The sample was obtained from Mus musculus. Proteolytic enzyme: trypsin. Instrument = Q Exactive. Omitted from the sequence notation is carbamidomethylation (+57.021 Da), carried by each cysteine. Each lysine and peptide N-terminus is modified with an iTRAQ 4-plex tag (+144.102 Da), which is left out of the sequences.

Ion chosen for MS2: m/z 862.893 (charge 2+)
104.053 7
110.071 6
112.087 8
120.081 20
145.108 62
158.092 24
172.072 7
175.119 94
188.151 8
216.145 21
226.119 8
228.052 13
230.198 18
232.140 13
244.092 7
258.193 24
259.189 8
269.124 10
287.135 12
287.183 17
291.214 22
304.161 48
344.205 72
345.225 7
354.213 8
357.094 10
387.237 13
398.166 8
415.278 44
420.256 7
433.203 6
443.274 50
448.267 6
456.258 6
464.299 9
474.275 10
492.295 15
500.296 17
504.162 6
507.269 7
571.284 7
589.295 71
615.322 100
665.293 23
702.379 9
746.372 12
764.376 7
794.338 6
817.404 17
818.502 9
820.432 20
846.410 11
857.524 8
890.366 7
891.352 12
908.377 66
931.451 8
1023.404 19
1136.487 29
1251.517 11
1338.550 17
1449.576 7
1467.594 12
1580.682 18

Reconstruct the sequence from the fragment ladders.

The precursor m/z of 862.893 at charge 2+ translates to a neutral mass of 1723.771 Da.

y ladder from the C-terminus, baseline water + proton = 19.018:
y1 175.119: +156.101 = R
y2 304.161: +129.042 = E
y3 433.203: +129.042 = E
y5 665.293: +232.090 = tentatively M + T, order unknown
y6 794.338: +129.045 = E
y7 908.377: +114.039 = N
y8 1023.404: +115.027 = D
y9 1136.487: +113.083 = L/I
y10 1251.517: +115.030 = D
y11 1338.550: +87.033 = S
y12 1467.594: +129.044 = E
From the final y ion to the full peptide (MH+): 257.18 = L/I with the terminal +144.10

Stepping through the b ions from the N-terminus, beginning from a proton (1.007):
b1 258.193: +257.186 = L/I with the terminal +144.10
b2 387.237: +129.044 = E
b4 589.295: +202.058 = tentatively A + M, or D + S, order unknown
b5 702.379: +113.084 = L/I
b6 817.404: +115.025 = D
b7 931.451: +114.047 = N

Reading, N- to C-terminus: LESDLDNE<232.090>EER (unresolved stretches are given as masses). Read L as L or I.

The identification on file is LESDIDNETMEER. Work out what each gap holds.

TM accounts for the 232.090 gap (calc. 232.088).
Whole peptide: calculated 1723.769 Da, measured 1723.771.

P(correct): 99%
Annotated peaks: imm M 104.053, imm R-NH3 112.087, whole tag 145.108, y1-NH3 158.092, y1 175.119, a1 230.198, internal NE 244.092, b1 258.193, y2-NH3 287.135, y2 304.161, b2 387.237, y3 433.203, b3-H2O 456.258, b4-H2O 571.284, b4 589.295, y5 665.293, b5 702.379, y6 794.338, b6 817.404, y7-H2O 890.366, y7-NH3 891.352, y7 908.377, b7 931.451, y8 1023.404, y9 1136.487, y10 1251.517, y11 1338.550, y12-H2O 1449.576, y12 1467.594